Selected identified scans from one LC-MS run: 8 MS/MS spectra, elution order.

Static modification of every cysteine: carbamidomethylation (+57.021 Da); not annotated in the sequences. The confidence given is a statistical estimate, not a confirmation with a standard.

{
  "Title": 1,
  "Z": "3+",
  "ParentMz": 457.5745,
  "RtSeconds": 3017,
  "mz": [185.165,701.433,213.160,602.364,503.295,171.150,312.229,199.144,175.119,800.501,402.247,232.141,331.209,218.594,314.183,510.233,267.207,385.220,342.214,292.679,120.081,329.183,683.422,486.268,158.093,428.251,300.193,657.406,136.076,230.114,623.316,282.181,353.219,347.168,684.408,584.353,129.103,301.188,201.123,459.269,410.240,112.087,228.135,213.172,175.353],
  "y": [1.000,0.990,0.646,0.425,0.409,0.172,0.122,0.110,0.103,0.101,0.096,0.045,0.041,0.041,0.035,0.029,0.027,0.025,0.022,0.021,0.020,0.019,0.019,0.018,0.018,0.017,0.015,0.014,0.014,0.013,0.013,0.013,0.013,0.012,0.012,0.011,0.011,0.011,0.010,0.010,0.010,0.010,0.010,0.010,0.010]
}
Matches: {"STGK(gg)IFIYDGR": "90%"}
PTMs: a diglycine remnant of ubiquitin on K4
Fragment assignments: y_1 (175.119), y_2 (232.141), y_3 (347.168), y_4 (510.233), y_5 (623.316), y_1-NH3 (158.093), imm R-NH3 (112.087), imm F (120.081), imm Y (136.076)

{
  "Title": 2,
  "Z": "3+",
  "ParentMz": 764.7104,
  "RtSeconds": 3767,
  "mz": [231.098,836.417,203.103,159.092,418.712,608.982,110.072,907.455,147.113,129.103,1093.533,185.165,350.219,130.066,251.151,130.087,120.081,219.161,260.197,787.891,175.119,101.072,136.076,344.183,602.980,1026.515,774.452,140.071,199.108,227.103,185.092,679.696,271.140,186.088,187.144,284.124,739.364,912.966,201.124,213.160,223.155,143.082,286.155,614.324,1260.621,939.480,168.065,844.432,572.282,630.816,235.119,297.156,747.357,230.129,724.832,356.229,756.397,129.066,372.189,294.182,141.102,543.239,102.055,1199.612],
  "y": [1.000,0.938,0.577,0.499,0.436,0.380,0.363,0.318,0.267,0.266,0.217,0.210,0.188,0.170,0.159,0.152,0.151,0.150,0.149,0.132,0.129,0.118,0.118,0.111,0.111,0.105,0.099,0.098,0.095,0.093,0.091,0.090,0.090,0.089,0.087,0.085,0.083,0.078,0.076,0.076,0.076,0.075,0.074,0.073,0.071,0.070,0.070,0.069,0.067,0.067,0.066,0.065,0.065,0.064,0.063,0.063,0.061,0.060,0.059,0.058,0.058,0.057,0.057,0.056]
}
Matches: {"TELSGNK(gg)AGQVWAPEGSTAFK": "90%"}
PTMs: a diglycine remnant of ubiquitin on K7
Fragment assignments: y_1 (147.113), y_2 (294.182), y_7 (739.364), y_8 (836.417), y_8^2 (418.712), y_9 (907.455), y_10 (1093.533), b_2 (231.098), b_3 (344.183), b_11 (1199.612), y_1-H2O (129.103), y_1-NH3 (130.087), a_2 (203.103), internal-AG (129.066), internal-GQ (186.088), internal-PE-CO (199.108), internal-LS (201.124), internal-PE (227.103), internal-PEG (284.124), internal-VW (286.155), internal-LSGN (372.189), internal-PEGSTA (543.239), imm Q (101.072), imm E (102.055), imm F (120.081), imm W (159.092)

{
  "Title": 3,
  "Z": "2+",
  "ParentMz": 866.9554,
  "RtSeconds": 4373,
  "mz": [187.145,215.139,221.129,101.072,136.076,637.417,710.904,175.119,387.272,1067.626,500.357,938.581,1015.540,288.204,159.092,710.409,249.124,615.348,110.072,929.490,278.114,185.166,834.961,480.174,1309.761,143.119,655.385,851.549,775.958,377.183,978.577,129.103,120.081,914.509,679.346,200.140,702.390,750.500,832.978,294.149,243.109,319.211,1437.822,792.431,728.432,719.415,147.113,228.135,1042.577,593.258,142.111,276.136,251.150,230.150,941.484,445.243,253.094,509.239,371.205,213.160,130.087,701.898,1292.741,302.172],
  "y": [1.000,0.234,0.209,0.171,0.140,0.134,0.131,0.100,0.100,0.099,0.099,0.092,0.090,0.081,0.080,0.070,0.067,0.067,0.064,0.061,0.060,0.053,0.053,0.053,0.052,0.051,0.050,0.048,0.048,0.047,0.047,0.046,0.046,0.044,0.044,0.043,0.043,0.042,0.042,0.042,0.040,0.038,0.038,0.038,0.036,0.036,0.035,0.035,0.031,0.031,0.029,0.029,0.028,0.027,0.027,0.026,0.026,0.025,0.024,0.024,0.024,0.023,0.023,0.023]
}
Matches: {"TFQNSLIHLGLNTM(ox)K": "99%"}
PTMs: oxidation on M14
Fragment assignments: y_1 (147.113), y_2 (294.149), y_4 (509.239), y_6 (679.346), y_7 (792.431), y_8 (929.490), y_9 (1042.577), b_2 (249.124), b_3 (377.183), b_8 (941.484), y_1-H2O (129.103), y_1-NH3 (130.087), y_2-CH4SO (230.150), y_2-H2O (276.136), y_4-CH4SO (445.243), y_6-CH4SO (615.348), y_7-CH4SO (728.432), y_9-CH4SO (978.577), y_12-CH4SO (1292.741), a_2 (221.129), precursor-CH4SO^2 (834.961), imm Q (101.072), imm H (110.072), imm F (120.081)

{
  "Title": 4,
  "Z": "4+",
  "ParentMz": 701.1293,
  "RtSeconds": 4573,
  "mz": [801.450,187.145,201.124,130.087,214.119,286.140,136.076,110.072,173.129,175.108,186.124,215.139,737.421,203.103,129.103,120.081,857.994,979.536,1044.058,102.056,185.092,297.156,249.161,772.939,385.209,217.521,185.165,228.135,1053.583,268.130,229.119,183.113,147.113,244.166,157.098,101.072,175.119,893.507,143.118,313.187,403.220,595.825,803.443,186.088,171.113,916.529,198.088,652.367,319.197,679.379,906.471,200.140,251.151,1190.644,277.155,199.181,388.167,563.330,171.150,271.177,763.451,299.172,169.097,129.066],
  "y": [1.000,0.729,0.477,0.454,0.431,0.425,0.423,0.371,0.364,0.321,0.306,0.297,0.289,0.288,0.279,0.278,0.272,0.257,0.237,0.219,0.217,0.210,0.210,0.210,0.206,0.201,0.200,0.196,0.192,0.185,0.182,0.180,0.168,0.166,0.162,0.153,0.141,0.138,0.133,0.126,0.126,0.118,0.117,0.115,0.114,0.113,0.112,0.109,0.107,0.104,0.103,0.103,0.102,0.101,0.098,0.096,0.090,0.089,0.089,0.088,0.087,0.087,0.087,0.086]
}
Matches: {"TTTVVNVEGDALGAGILHHLNQK(gg)ATK": "99%"}
PTMs: a diglycine remnant of ubiquitin on K23
Fragment assignments: y_1 (147.113), y_3 (319.197), y_6 (803.443), y_7 (916.529), y_8 (1053.583), y_9 (1190.644), y_9^2 (595.825), y_10^2 (652.367), y_12^2 (737.421), y_13^2 (772.939), y_14^2 (801.450), y_15^2 (857.994), y_16^2 (893.507), y_18^2 (979.536), y_19^2 (1044.058), b_2 (203.103), b_4 (403.220), y_1-H2O (129.103), y_1-NH3 (130.087), b_2-H2O (185.092), b_3-H2O (286.140), b_4-H2O (385.209), a_2 (175.108), internal-GA (129.066), internal-LG-CO (143.118), internal-LG (171.113), internal-TV-CO (173.129), internal-TV-H2O (183.113), internal-GAG (186.088), internal-VN-CO (186.124), internal-LN-CO (200.140), internal-TV (201.124), internal-VN (214.119), internal-LN (228.135), internal-VE (229.119), internal-LH (251.151), internal-LGAG (299.172), internal-VVN (313.187), imm Q (101.072), imm E (102.056), imm H (110.072)

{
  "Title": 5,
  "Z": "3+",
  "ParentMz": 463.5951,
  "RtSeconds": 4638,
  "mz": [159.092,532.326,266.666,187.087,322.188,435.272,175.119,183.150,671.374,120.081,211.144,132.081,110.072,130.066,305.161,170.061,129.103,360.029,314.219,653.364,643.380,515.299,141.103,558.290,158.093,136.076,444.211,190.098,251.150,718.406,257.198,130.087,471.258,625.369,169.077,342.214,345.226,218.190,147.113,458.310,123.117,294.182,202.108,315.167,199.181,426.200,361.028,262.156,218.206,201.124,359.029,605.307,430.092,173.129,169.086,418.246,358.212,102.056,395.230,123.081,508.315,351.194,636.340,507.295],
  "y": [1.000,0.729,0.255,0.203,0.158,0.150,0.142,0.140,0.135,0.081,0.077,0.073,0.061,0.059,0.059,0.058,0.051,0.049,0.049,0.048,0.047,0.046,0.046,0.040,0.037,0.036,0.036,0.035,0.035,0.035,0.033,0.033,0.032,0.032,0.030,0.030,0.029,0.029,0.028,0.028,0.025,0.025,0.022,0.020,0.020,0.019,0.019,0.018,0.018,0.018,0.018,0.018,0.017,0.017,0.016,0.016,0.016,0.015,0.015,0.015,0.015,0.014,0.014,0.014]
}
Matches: {"K(gg)VESLWPIFR": "99%"}
PTMs: a diglycine remnant of ubiquitin on K1
Fragment assignments: y_1 (175.119), y_2 (322.188), y_3 (435.272), y_4 (532.326), y_4^2 (266.666), y_5 (718.406), b_2 (342.214), b_3 (471.258), b_4 (558.290), b_5 (671.374), y_1-NH3 (158.093), y_2-NH3 (305.161), y_3-NH3 (418.246), y_4-NH3 (515.299), y_5-NH3^2 (351.194), b_5-H2O (653.364), a_2 (314.219), a_5 (643.380), internal-SL-CO (173.129), internal-PI-CO (183.150), internal-SL (201.124), internal-PI (211.144), internal-PIF (358.212), imm E (102.056), imm F (120.081), imm W (159.092)

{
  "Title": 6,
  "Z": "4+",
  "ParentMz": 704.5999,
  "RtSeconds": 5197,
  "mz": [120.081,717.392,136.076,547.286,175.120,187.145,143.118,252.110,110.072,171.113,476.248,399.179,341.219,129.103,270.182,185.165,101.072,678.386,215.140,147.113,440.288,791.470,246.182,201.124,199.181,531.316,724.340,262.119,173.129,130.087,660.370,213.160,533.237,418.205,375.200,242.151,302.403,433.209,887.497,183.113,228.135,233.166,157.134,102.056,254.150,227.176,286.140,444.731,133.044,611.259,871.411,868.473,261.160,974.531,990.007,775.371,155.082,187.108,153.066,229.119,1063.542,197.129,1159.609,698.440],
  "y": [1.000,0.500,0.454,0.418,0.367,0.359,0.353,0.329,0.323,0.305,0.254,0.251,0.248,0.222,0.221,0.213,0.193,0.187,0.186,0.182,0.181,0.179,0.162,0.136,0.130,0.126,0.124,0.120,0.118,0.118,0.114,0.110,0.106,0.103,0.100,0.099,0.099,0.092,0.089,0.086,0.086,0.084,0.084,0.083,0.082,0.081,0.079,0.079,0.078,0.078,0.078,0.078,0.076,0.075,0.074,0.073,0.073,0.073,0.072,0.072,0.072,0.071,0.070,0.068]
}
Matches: {"(ac)-ASM(ox)GTLAFDEYGRPFLIIK(gg)DQDR": "90%"}
PTMs: acetylation on the N-terminus, oxidation on M3 and a diglycine remnant of ubiquitin on K19
Fragment assignments: y_1 (175.120), y_3 (418.205), y_4 (533.237), y_5 (775.371), y_6^2 (444.731), y_15^2 (990.007), y_16^2 (1063.542), imm Q (101.072), imm E (102.056), imm F (120.081), imm Y (136.076)

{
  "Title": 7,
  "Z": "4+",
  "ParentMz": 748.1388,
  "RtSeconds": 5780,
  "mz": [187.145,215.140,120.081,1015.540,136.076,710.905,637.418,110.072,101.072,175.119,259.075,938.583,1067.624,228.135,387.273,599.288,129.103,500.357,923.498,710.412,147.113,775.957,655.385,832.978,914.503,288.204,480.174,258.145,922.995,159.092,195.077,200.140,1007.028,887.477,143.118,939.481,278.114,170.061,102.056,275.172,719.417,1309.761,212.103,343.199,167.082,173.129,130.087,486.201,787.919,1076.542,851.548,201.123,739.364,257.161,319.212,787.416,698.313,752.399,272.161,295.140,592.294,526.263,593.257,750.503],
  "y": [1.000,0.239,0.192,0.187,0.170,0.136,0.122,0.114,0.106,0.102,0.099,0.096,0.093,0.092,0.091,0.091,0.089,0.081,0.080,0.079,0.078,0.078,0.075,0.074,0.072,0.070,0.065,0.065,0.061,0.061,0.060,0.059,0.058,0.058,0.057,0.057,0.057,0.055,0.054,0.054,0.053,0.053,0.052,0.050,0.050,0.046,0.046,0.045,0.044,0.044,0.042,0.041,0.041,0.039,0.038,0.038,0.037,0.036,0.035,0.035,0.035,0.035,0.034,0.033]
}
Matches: {"QM(ox)INLAESK(gg)ASLAAILEHSLFSTEQK": "90%"}
PTMs: oxidation on M2 and a diglycine remnant of ubiquitin on K9
Fragment assignments: y_1 (147.113), y_2 (275.172), y_5 (592.294), y_6 (739.364), y_8 (939.481), y_9 (1076.542), y_14^2 (787.416), y_16^2 (887.477), y_17^2 (922.995), y_1-H2O (129.103), y_1-NH3 (130.087), y_2-H2O (257.161), y_2-NH3 (258.145), b_2-CH4SO (212.103), b_2-NH3 (259.075), b_4-NH3 (486.201), b_5-NH3 (599.288), b_7-CH4SO (752.399), a_1 (101.072), internal-ASL (272.161), internal-ASLA (343.199), imm E (102.056), imm H (110.072), imm F (120.081), y_14^2 M+1 (787.919), y_17^2 M+1 (923.498)

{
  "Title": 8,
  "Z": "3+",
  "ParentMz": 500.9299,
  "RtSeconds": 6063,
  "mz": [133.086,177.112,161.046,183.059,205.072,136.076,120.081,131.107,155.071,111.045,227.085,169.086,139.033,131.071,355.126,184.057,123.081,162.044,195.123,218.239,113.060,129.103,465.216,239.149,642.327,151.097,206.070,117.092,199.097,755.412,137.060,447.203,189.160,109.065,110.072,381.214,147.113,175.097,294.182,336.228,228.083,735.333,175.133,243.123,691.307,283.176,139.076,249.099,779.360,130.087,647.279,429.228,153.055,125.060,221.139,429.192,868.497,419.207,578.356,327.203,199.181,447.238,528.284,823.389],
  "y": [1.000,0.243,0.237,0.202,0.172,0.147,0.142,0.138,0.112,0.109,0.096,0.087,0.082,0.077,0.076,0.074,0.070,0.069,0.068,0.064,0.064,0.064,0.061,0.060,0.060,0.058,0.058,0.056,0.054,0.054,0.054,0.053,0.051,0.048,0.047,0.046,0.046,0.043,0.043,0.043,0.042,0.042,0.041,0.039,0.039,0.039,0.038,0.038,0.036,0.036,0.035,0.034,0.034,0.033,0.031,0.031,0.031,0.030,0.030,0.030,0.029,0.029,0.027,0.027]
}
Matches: {"EGADFILLNFSFK": "90%"}
PTMs: none
Fragment assignments: y_1 (147.113), y_2 (294.182), y_3 (381.214), y_4 (528.284), y_5 (642.327), y_6 (755.412), y_7 (868.497), y_1-H2O (129.103), y_1-NH3 (130.087), b_4-H2O (355.126), imm F (120.081)

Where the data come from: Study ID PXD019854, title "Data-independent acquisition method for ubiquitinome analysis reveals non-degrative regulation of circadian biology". Organism(s): Homo sapiens. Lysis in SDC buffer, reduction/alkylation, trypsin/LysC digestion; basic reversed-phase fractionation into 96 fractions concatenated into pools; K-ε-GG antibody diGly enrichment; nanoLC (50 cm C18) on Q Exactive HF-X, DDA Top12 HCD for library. Conditions of this sample: strain: U2OS; material: cells; treatment: MG132 (proteasome inhibitor); dose: 10 µM; time: 4 h; medium: DMEM with 10% fetal bovine serum; extract: diGly (K-ε-GG) antibody enrichment; fraction: pool P2. The proteins had been digested by trypsin. The technique used to fragment the peptides was HCD.